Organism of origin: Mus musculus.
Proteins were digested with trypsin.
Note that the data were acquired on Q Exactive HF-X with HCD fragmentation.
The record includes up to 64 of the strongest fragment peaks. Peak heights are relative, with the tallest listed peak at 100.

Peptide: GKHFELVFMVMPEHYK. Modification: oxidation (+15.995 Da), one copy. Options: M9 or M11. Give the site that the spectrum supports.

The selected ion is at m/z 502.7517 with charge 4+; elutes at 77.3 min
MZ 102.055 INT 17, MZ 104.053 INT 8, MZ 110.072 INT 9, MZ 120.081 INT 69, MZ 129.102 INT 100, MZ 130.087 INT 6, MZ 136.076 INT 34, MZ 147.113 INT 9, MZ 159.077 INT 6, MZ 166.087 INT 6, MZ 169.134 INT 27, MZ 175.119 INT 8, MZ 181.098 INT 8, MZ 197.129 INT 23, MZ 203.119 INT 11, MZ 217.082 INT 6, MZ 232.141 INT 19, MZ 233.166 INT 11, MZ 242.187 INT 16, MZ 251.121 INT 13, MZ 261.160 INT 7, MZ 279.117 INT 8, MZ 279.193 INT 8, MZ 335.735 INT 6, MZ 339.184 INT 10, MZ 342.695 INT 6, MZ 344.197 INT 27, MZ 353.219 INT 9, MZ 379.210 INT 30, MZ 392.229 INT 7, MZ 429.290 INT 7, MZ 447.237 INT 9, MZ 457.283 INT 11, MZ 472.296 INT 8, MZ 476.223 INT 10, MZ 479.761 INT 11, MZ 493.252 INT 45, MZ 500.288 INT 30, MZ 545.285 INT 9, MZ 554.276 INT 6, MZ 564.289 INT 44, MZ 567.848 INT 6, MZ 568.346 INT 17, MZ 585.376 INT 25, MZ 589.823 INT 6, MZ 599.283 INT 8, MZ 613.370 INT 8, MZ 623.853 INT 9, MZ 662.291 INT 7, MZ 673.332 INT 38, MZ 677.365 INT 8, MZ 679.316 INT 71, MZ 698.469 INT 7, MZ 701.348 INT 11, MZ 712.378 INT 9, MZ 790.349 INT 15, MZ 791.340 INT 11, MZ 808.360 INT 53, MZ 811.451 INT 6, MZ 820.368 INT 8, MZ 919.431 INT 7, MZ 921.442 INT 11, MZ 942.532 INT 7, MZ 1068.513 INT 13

Supporting ion data: b9 2+ at 545.285, y6 at 820.368 and y7 at 919.431. Fit: M11, not M9. Assigned site M11: GKHFELVFMVM(ox)PEHYK.

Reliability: confident, 99%
Explained peaks: 147.113 (y1), 447.237 (y3), 673.332 (y5), 820.368 (y6), 919.431 (y7), 712.378 (b6), 811.451 (b7), 479.761 (b8 2+), 545.285 (b9 2+), 129.102 (y1-H2O), 130.087 (y1-NH3), 102.055 (imm. E), 104.053 (imm. M), 110.072 (imm. H), 120.081 (imm. F), 136.076 (imm. Y)
Another precursor seems to contribute: IKPVFIEDANFGR, 3+, precursor 502.61. Ions: 175.119 (y1), 232.141 (y2), 242.187 (b2), 379.210 (y3), 493.252 (y4), 564.289 (y5), 585.376 (b5), 679.316 (y6), 808.360 (y7), 921.442 (y8), 942.532 (b8), 1068.513 (y9)